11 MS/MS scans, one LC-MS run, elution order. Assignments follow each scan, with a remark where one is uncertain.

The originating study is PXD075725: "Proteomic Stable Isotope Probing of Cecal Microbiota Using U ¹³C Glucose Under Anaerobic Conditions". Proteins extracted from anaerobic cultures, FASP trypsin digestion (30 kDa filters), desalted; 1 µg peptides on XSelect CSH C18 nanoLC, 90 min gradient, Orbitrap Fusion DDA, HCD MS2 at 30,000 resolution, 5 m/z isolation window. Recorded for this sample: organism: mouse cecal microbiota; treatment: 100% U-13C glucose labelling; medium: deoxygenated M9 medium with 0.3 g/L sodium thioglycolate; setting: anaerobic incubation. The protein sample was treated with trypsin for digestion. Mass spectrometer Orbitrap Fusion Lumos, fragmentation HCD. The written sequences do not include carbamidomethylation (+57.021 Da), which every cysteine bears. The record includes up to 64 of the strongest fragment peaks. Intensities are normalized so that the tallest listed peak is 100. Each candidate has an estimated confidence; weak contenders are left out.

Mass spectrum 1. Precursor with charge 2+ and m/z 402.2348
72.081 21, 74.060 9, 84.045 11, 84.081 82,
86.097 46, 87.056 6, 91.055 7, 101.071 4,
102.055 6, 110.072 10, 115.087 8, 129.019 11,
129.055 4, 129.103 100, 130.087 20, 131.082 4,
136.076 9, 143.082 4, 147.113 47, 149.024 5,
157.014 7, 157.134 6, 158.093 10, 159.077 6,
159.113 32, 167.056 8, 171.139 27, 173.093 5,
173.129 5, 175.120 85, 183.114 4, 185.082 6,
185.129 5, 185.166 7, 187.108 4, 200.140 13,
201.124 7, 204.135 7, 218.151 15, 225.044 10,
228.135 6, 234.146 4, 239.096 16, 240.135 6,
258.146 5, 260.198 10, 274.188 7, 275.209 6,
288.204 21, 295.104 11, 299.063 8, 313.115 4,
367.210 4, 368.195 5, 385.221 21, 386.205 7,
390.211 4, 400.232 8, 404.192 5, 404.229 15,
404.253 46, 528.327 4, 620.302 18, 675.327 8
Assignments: none made
Leading candidate: none found

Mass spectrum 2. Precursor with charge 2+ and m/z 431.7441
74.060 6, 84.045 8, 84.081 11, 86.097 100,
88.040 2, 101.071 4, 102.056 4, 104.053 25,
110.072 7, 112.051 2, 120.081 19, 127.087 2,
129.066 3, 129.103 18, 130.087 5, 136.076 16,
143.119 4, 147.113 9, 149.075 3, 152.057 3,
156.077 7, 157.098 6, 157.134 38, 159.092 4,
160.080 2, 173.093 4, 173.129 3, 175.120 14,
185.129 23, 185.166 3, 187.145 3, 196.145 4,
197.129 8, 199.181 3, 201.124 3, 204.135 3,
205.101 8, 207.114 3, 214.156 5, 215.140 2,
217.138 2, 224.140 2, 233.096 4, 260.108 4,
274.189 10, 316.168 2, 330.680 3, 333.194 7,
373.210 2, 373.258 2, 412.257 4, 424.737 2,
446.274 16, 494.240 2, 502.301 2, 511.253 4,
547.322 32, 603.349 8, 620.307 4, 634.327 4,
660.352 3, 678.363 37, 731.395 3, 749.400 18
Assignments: 175.120 is y1 +R, 446.274 is y4 +GIT, 547.322 is y5 +T, 678.363 is y6 +M, 185.129 is b2 +AI, 316.168 is b3 +M, 660.352 is y6-H2O, 330.680 is y6-H2O++, 157.134 is a2, 187.145 is internal IT-CO, 197.129 is internal IT-H2O, 205.101 is internal MT-CO, 215.140 is internal IT, 233.096 is internal MT, 373.210 is internal TGIT, 74.060 is Imm-T, 86.097 is Imm-L/I, 104.053 is Imm-M
Leading candidate: AIMTGITR - 0.45

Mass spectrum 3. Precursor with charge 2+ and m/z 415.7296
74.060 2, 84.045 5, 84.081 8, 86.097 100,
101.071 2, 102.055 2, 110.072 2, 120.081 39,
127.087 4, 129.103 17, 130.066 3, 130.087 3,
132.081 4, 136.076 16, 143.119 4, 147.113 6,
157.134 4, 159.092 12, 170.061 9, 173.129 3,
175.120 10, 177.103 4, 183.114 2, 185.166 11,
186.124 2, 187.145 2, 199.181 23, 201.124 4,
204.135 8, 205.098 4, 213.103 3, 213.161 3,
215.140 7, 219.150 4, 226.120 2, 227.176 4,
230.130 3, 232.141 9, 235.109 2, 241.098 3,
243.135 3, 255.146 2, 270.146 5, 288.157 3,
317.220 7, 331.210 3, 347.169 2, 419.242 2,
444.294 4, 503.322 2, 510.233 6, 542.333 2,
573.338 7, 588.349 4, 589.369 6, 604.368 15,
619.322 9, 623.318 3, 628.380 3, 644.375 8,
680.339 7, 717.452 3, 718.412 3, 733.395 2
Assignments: 175.120 is y1 +R, 331.210 is y3 +GV, 444.294 is y4 +I, 573.338 is y5 +E, 644.375 is y6 +A, 230.130 is a2, 84.045 is Imm-E-H2O, 86.097 is Imm-L/I, 102.055 is Imm-E, 159.092 is Imm-W
Leading candidate: WAEIGVR - 0.80

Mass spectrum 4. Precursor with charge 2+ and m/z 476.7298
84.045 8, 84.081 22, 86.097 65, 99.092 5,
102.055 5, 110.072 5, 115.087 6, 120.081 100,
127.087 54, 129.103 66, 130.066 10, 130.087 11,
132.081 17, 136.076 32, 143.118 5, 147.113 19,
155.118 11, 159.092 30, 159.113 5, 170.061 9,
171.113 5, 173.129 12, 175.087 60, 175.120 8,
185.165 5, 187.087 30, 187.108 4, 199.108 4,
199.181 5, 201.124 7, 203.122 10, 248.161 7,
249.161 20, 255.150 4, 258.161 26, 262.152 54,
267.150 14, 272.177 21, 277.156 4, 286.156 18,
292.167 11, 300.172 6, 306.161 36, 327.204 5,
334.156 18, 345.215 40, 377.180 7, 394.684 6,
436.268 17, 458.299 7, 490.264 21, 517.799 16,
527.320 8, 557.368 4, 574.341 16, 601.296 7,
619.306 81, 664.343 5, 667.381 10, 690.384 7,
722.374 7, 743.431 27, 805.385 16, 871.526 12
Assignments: 175.120 is y1 +R, 262.152 is y2 +S, 377.180 is y3 +D, 490.264 is y4 +L, 619.306 is y5 +E, 805.385 is y6 +W, 334.156 is b2 +FW, 601.296 is y5-H2O, 394.684 is y6-NH3++, 306.161 is a2, 84.045 is Imm-E-H2O, 86.097 is Imm-L/I, 102.055 is Imm-E, 120.081 is Imm-F, 159.092 is Imm-W
Leading candidate: FWELDSR - 0.95
Formula: C44H61N11O13 | Mass error: +0.0 ppm | Order not fixed by the main ion series: none

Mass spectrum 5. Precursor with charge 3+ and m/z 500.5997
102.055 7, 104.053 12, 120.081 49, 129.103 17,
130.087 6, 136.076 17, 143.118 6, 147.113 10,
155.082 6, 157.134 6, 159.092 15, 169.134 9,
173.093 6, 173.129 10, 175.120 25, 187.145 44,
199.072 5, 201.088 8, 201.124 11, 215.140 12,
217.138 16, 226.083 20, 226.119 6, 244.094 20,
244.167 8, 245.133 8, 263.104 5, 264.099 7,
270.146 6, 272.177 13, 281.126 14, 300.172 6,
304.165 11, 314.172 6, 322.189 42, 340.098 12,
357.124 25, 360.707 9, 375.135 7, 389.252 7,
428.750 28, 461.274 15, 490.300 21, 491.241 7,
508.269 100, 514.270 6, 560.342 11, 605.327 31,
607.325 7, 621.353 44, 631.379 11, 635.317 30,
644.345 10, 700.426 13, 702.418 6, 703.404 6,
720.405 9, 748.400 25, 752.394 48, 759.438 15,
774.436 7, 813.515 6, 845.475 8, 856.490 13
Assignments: 175.120 is y1 +R, 389.252 is y3 +TL, 490.300 is y4 +T, 605.327 is y5 +D, 752.394 is y6 +F, 635.317 is b5, 748.400 is b6 +I, 607.325 is a5, 720.405 is a6, 120.081 is Imm-F, 136.076 is Imm-Y
Leading candidate: SDRLYIFDTTLR - 0.98
Formula: C67H106N18O21 | Mass error: -0.5 ppm | Order not fixed by the main ion series: S1-Y5, T10-L11
Likely also present: IMLSSLPGAAVSQVK, charge 3, m/z 500.95; its peaks: 147.113 is y1, 245.133 is b2, 461.274 is y4, 560.342 is y5, 631.379 is y6, 702.418 is y7, 759.438 is y8, 856.490 is y9

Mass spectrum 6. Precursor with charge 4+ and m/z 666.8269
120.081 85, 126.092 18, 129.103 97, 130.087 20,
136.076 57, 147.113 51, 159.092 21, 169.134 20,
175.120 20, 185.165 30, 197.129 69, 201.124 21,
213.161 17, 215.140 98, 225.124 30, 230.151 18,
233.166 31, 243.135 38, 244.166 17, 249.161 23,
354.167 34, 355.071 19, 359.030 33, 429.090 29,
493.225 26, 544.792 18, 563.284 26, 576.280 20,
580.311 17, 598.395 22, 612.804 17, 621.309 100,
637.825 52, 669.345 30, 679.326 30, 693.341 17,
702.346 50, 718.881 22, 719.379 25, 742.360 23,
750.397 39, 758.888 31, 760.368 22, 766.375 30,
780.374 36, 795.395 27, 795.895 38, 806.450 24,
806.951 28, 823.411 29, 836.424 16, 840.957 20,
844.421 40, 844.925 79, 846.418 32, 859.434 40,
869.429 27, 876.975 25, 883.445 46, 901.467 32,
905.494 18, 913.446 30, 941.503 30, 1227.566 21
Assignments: 147.113 is y1 +K, 766.375 is y6, 913.446 is y7 +F, 1227.566 is y10 +ANE, 621.309 is b11++, 129.103 is y1-H2O, 130.087 is y1-NH3, 760.368 is y13-H2O++, 233.166 is a2, 120.081 is Imm-F, 159.092 is Imm-W
Leading candidate: FIKHEGAWTGNPVANEFTEQFNK - 0.60

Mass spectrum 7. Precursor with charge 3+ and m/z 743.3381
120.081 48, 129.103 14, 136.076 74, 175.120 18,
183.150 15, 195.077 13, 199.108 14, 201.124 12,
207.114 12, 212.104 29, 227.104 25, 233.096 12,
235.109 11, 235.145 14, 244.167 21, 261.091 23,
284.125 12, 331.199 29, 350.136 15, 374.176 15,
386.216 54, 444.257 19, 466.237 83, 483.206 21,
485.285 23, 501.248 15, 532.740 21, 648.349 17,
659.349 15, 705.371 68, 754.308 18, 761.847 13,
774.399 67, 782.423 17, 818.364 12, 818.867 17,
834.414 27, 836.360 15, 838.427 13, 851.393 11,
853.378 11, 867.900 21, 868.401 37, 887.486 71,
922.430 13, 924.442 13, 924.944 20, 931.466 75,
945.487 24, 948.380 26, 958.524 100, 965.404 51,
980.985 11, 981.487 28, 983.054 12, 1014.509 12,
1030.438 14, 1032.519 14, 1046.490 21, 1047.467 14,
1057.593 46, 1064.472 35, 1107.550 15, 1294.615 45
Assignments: 175.120 is y1 +R, 444.257 is y4 +PAT, 851.393 is y7 +EYD, 922.430 is y8 +A, 1030.438 is b9, 227.104 is b2-NH3, 136.076 is Imm-Y
Leading candidate: KDDNGEIEEIYAEYDPATR - 0.80

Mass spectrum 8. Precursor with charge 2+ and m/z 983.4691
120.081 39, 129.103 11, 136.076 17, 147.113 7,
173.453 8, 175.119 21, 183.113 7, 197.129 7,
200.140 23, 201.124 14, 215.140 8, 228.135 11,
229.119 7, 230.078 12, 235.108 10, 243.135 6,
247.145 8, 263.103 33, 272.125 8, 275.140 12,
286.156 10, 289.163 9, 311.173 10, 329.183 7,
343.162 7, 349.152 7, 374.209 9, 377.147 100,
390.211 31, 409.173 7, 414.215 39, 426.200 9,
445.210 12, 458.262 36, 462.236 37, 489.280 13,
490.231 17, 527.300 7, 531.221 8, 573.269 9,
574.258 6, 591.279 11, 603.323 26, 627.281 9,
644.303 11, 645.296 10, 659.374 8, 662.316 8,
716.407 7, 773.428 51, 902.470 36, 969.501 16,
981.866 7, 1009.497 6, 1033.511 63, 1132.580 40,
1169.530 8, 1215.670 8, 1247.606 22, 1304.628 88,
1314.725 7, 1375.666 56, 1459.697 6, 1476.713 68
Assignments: none made
Leading candidate: no peptide assigned

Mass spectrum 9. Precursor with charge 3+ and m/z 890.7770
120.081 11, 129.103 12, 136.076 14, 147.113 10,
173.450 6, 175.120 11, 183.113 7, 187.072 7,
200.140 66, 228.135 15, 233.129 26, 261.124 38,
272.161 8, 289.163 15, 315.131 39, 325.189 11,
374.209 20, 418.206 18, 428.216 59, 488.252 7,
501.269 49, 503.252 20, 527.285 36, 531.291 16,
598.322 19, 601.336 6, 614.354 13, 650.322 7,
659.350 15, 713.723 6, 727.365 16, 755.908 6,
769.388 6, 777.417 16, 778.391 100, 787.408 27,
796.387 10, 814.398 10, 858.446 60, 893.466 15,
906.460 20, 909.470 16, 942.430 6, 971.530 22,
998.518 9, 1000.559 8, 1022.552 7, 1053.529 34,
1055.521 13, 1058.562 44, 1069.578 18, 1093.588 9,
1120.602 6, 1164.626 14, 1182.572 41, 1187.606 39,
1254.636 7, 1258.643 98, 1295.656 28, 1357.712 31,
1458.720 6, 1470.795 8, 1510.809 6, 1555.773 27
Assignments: 147.113 is y1 +K, 1022.552 is y9, 1093.588 is y10 +A, 1164.626 is y11 +A, 129.103 is y1-H2O, 769.388 is b8-CH4SO, 120.081 is Imm-F, 136.076 is Imm-Y
Leading candidate: KM[+15.9949]GAQTAEANFNAGVAAAEQSIAYLK - 0.60

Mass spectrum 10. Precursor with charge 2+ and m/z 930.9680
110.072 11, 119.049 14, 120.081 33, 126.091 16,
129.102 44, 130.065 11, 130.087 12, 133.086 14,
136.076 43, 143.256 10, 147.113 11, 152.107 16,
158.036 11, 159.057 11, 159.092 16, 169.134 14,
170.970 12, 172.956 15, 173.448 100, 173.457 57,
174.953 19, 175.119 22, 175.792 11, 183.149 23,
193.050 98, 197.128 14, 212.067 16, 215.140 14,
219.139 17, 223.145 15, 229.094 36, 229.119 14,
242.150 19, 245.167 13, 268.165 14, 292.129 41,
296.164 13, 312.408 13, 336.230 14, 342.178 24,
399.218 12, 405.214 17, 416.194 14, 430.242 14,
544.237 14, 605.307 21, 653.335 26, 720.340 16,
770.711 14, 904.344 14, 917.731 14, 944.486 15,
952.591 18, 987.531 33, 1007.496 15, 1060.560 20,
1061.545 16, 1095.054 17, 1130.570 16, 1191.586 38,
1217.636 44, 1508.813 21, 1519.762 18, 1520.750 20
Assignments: 175.119 is y1 +R, 605.307 is y5, 720.340 is y6 +D, 1191.586 is y10, 1519.762 is y13 +NTL, 229.094 is b2 +NN, 342.178 is b3 +L, 212.067 is b2-NH3
Leading candidate: NNLNTLMNLLDLMGER - 0.90
Formula: C77H133N23O26S2 | Mass error: -1.0 ppm | Order not fixed by the main ion series: N4-L6, M7-L10, L12-E15

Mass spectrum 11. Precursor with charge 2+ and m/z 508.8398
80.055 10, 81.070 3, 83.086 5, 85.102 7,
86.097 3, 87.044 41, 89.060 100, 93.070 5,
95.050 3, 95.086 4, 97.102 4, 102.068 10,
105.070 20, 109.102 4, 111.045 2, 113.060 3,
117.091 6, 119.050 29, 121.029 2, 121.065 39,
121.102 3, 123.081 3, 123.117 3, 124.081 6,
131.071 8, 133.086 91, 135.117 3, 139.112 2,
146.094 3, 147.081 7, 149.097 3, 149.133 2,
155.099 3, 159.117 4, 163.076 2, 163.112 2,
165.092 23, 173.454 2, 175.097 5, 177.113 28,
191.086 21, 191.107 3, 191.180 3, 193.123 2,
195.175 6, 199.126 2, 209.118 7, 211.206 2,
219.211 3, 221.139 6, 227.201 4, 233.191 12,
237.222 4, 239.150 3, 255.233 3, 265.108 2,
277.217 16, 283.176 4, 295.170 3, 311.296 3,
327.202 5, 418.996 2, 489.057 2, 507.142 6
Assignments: none made
Leading candidate: no confident match